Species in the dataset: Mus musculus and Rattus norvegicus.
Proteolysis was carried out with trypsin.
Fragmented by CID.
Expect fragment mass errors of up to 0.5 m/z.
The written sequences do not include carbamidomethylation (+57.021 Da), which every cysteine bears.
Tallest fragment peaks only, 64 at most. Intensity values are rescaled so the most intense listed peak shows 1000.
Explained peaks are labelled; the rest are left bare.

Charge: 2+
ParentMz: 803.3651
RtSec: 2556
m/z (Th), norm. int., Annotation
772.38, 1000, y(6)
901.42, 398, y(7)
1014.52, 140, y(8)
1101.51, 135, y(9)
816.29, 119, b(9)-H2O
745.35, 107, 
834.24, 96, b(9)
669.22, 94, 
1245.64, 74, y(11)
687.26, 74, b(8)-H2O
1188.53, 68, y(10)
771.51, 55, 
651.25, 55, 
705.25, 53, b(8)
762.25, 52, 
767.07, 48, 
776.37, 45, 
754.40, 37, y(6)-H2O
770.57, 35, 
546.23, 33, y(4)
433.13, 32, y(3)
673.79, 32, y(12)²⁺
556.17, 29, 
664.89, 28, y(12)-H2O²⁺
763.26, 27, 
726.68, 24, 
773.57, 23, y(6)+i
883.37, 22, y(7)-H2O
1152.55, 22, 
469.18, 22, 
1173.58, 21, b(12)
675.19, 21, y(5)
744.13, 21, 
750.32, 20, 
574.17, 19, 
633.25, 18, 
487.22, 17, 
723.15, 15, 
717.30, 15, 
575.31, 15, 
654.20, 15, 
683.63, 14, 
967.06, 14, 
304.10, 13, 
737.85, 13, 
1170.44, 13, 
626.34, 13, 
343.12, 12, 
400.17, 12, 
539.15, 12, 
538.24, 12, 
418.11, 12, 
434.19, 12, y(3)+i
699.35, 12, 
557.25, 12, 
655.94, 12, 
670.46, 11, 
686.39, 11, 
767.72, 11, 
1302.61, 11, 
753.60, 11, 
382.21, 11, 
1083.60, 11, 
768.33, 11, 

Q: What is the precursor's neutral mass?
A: From (m/z − 1.00728) × 2 we get 1604.716 Da.

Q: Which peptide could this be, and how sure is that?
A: DGSTGSSLEPELEER
Est. probability: 0.99